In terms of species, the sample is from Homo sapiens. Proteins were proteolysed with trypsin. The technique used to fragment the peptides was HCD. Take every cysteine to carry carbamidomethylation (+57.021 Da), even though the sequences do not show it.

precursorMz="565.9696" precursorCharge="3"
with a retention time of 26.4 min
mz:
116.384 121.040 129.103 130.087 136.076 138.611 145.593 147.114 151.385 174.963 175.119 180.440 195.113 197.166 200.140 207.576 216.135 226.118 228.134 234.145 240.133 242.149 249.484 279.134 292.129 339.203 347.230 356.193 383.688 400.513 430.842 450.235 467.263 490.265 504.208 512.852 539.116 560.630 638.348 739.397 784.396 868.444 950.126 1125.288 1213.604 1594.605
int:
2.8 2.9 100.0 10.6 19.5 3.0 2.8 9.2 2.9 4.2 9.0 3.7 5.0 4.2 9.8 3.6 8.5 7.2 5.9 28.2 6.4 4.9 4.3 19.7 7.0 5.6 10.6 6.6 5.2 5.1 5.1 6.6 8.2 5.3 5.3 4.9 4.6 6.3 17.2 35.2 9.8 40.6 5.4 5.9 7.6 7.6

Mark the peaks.
129.103 = y1-H2O, 130.087 = y1-NH3, 136.076 = immonium Y, 147.114 = y1, 200.140 = internal NL-CO, 216.135 = y2-H2O, 226.118 = b2-NH3, 228.134 = internal NL, 234.145 = y2, 242.149 = internal LQ, 292.129 = internal YQ, 339.203 = b3-NH3, 347.230 = y3, 356.193 = internal NLQ, 467.263 = b4-NH3, 490.265 = y8-NH3++, 638.348 = y5, 739.397 = y6, 784.396 = y13++, 868.444 = y7

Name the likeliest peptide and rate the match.
KNLQSEKETYQLSK 0.99

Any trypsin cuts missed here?
Count: 2. Location: after K1 and K7.

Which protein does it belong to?
WD repeat and coiled-coil-containing protein (WDCP, Q9H6R7), residues 546 to 559.

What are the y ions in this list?
y1, y2, y3, y5, y6, y7 and y13.